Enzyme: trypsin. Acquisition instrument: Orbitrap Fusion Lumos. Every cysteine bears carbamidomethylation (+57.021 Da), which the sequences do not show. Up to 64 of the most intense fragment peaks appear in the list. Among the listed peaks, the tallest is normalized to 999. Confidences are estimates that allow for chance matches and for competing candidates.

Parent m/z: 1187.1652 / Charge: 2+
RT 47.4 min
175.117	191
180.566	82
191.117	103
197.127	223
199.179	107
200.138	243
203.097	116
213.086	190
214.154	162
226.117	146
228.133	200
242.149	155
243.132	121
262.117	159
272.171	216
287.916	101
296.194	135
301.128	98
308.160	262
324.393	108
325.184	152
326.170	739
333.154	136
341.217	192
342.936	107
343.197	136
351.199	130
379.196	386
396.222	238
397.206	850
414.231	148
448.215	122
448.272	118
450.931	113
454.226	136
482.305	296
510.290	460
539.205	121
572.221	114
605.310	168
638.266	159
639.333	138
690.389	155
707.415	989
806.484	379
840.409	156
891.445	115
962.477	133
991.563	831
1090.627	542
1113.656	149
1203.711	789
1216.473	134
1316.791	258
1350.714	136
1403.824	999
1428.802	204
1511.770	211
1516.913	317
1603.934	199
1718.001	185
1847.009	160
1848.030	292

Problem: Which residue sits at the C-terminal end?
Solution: Arginine (R).

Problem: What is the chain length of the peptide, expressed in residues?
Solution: The peptide has 22 residues.

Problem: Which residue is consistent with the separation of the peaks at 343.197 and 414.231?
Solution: Gap: 71.034 | Match: alanine (A) | Residue mass: 71.037

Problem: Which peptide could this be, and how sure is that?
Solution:
  QITALENSISILVGQVPQPIPR: probable, 90%

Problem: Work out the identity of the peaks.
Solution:
175.12,y1
197.13,internal VP
200.14,internal QV-CO
214.15,a2
226.12,internal PQ
228.13,internal QV
242.15,b2
243.13,internal LE
272.17,y2
325.18,b3-H2O
326.17,b3-NH3
343.20,b3
396.22,b4-H2O
397.21,b4-NH3
414.23,b4
482.31,y4
510.29,b5-NH3
639.33,b6-NH3
690.39,y6-NH3
707.42,y6
806.48,y7
840.41,b8-NH3
991.56,y9
1090.63,y10
1203.71,y11
1316.79,y12
1403.82,y13
1516.91,y14
1603.93,y15
1718.00,y16
1847.01,y17

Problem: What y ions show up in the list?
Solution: y1, y2, y4, y6, y7, y9, y10, y11, y12, y13, y14, y15, y16 and y17.